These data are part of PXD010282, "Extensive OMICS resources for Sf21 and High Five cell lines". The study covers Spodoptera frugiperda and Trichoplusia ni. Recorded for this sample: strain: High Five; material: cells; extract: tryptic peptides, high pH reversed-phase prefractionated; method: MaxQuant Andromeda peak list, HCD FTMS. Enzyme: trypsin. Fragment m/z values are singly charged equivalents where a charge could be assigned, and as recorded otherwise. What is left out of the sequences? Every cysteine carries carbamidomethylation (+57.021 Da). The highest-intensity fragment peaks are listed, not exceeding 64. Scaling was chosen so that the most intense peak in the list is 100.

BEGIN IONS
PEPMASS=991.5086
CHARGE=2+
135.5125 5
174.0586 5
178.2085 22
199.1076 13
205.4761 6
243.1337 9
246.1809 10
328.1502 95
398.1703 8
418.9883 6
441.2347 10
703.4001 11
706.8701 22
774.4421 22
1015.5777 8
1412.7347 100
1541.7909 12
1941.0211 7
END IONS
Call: (+27.99)-GLELEPGNEQLASGLAEVK
Probability: 40%
Next best: none found
Observed mass: 1981.003 Da
Peak labels:
199.1076,b2
243.1337,int. LE
246.1809,y2
328.1502,b3
441.2347,b4
703.4001,y7
706.8701,y14 2+
774.4421,y8
1015.5777,y10
1412.7347,y14
1541.7909,y15